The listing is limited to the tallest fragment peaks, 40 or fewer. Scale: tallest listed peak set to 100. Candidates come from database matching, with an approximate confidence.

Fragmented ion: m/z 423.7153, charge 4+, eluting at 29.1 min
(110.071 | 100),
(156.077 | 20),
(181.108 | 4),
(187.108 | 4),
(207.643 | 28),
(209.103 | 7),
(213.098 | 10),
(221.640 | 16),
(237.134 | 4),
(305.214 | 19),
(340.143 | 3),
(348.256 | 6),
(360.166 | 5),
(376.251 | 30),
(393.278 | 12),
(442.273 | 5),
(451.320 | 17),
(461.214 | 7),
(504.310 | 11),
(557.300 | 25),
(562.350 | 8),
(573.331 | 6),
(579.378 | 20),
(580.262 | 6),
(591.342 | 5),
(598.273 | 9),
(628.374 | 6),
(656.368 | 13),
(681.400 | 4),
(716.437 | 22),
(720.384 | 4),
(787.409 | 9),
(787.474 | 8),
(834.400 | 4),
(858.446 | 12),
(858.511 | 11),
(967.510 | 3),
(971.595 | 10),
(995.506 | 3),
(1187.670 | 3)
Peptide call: (+304.21)-HDVMAHVHTFGH
ID confidence: near certain, 99%
Molecular formula: C69[13C]7H111N21[15N]2O19S | Theoretical neutral mass: 1690.8323 Da | Precursor error: -0.1 ppm | Matched intensity: 58% | Bonds covered: 11 of 11 | Taxon: Rattus norvegicus | Measured neutral mass: 1690.832 Da | Specificity: one end was not made by the enzyme | Residues whose order the peaks leave open: none
Fragment annotation:
| m/z | ion |
|---|---|
| 110.071 | immonium H |
| 156.077 | y1+ |
| 181.108 | int(AH-CO) |
| 209.103 | int(AH) |
| 213.098 | y2+ |
| 221.640 | b1++ |
| 237.134 | int(HV) |
| 305.214 | tag ion |
| 340.143 | int(MAH) |
| 360.166 | y3+ |
| 442.273 | b1+ |
| 461.214 | y4+ |
| 557.300 | b2+ |
| 580.262 | y5-H2O+ |
| 598.273 | y5+ |
| 628.374 | a3+ |
| 656.368 | b3+ |
| 787.409 | b4+ |
| 834.400 | y7+ |
| 858.446 | b5+ |
| 967.510 | a6+ |
| 995.506 | b6+ |

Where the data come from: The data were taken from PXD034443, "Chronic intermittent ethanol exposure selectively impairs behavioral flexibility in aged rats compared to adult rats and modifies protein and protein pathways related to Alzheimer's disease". Sample: Rattus norvegicus. Proteolytic enzyme: trypsin. The measurements were made on Q Exactive HF.